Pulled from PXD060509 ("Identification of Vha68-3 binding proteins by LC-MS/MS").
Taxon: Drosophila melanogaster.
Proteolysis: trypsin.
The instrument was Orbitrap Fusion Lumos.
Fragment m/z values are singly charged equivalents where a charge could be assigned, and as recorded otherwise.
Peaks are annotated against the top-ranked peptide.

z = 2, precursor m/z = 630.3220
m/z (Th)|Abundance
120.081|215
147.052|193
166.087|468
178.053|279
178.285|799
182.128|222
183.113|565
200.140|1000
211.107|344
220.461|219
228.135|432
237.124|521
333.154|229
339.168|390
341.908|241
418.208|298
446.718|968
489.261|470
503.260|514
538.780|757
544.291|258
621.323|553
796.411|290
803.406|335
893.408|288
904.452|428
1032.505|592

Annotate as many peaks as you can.
120.081 immonium F | 166.087 y1 | 200.140 a2 | 211.107 b2-NH3 | 228.135 b2 | 237.124 y2 | 339.168 b3-NH3 | 418.208 b8-H2O++ | 446.718 b9-H2O++ | 503.260 b10-H2O++ | 538.780 b11-H2O++ | 544.291 y5 | 621.323 parent-H2O++ | 803.406 y8 | 893.408 b9-NH3 | 904.452 y9 | 1032.505 y10

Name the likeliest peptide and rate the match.
QVQTATSHGIAF (99%)

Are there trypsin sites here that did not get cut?
No missed cleavages.

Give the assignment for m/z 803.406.
The signal at m/z 803.406 corresponds to y8, namely the last 8 residues (ATSHGIAF), charge 1+.